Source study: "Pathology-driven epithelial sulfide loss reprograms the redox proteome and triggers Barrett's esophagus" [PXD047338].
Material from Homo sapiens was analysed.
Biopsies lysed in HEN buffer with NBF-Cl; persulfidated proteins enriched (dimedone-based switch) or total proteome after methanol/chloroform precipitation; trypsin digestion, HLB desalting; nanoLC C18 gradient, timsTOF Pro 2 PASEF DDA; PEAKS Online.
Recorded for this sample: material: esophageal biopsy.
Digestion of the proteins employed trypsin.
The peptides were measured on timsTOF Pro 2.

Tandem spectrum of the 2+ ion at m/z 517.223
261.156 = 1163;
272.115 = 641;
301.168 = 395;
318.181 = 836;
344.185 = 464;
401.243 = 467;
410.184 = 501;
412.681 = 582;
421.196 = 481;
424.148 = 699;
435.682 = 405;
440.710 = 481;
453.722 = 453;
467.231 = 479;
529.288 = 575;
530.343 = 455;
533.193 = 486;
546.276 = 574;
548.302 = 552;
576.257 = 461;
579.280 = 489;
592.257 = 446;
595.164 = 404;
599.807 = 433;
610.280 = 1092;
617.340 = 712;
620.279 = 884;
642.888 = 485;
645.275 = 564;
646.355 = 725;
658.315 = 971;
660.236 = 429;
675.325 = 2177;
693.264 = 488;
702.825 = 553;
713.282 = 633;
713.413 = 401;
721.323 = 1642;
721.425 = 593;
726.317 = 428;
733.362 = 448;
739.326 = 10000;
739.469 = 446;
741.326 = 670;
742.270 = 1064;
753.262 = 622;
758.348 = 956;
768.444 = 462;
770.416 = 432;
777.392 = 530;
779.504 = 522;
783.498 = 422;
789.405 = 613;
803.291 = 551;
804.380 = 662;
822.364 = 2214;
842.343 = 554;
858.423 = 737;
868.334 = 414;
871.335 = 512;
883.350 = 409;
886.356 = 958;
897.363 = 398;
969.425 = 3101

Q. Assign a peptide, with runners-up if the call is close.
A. FM[Oxidation]ETTM[Oxidation]NK (90%)

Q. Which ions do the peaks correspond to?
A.
y_2 261.156
b_3 424.148
y_5 610.280
y_6-64 675.325
y_6-18 721.323
y_6 739.326
y_7-64 822.364
y_7-18 868.334
y_7 886.356